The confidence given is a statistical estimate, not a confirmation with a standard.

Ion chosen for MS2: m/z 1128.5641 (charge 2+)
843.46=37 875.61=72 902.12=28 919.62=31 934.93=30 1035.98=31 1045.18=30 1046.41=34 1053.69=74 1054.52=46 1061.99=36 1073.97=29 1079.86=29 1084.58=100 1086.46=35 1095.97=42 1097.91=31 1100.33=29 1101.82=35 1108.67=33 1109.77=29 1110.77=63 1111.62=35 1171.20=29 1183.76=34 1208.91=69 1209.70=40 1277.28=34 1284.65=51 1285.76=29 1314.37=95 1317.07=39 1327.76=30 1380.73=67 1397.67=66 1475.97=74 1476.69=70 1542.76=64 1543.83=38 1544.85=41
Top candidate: NAVDSEGGEITVAAVHSMELVK
Match probability: 90%
PTMs: none
Elemental formula: C95H158N26O35S
Error: +1.5 ppm
Intensity explained: 19%
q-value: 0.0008
Residues whose order the peaks leave open: N1-A2, V3-E9, A13-V15, H16-K22
Peak assignments:
843.46=37 [y7+] 875.61=72 [?] 902.12=28 [?] 919.62=31 [?] 934.93=30 [?] 1035.98=31 [y20++] 1045.18=30 [?] 1046.41=34 [?] 1053.69=74 [?] 1054.52=46 [?] 1061.99=36 [?] 1073.97=29 [?] 1079.86=29 [?] 1084.58=100 [y10+] 1086.46=35 [?] 1095.97=42 [?] 1097.91=31 [?] 1100.33=29 [?] 1101.82=35 [?] 1108.67=33 [?] 1109.77=29 [?] 1110.77=63 [?] 1111.62=35 [?] 1171.20=29 [?] 1183.76=34 [y11+] 1208.91=69 [?] 1209.70=40 [?] 1277.28=34 [?] 1284.65=51 [y12+] 1285.76=29 [y12+ M+1] 1314.37=95 [?] 1317.07=39 [?] 1327.76=30 [?] 1380.73=67 [?] 1397.67=66 [y13+] 1475.97=74 [?] 1476.69=70 [?] 1542.76=64 [?] 1543.83=38 [?] 1544.85=41 [?]

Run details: The origin of the sample is Ceratopteris richardii. The sample: run type: fraction series; material: frond extract; extract: native extract, size exclusion chromatography. The digesting enzyme was trypsin. Measured on Orbitrap Fusion. Fragment masses are of low resolution, good to about 0.5 m/z.